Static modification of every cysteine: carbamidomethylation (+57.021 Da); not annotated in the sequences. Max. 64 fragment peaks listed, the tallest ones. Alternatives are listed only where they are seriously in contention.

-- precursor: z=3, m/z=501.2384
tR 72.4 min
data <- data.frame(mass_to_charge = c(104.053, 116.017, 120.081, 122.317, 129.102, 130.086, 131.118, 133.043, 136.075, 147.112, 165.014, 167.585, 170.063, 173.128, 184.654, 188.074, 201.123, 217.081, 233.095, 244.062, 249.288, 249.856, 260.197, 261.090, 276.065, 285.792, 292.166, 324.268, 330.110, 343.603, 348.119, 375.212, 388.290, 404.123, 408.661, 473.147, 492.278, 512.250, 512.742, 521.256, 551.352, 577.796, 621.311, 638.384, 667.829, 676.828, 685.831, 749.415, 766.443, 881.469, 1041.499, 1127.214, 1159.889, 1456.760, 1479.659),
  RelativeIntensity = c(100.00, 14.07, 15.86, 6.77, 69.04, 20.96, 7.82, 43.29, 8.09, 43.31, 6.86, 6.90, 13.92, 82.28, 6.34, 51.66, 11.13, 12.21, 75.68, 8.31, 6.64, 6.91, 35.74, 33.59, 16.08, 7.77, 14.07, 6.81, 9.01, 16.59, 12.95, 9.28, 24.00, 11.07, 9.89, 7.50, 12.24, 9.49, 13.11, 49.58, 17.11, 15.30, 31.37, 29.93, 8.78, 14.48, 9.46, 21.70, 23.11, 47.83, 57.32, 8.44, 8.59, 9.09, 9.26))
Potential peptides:
- MESLCDQSYKLK | confident, 99%
Precursor error: -1.3 ppm
Bonds covered: 11 of 11
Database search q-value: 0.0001
Observed mass: 1500.693 Da
Residues whose order the peaks leave open: none
Peaks accounted for:
104.053,imm M
129.102,y(1)-H2O
130.086,y(1)-NH3
133.043,imm C(cam)
136.075,imm Y
147.112,y(1)
173.128,internal-SL-CO
201.123,internal-SL
217.081,internal-ES
233.095,a(2)
260.197,y(2)
261.090,b(2)
276.065,internal-CD
292.166,internal-YK
330.110,b(3)-H2O
348.119,b(3)
375.212,y(6)-NH3 2+
388.290,y(3)
404.123,internal-CDQ
492.278,internal-SYKL
512.250,y(8)-H2O 2+
512.742,y(8)-NH3 2+
521.256,y(8) 2+
551.352,y(4)
577.796,y(9) 2+
621.311,y(10) 2+
638.384,y(5)
676.828,y(11)-H2O 2+
685.831,y(11) 2+
749.415,y(6)-NH3
766.443,y(6)
881.469,y(7)
1041.499,y(8)

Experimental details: Species listed for the study: Leishmania tarentolae and Trypanosoma cruzi cruzi. Proteins precipitated in cold ammonium acetate/methanol, digested with trypsin, analysed by nanoLC-MS/MS on a Q Exactive Plus with EASY-nanoLC 1000, label-free. Enzymatic digestion was performed using trypsin.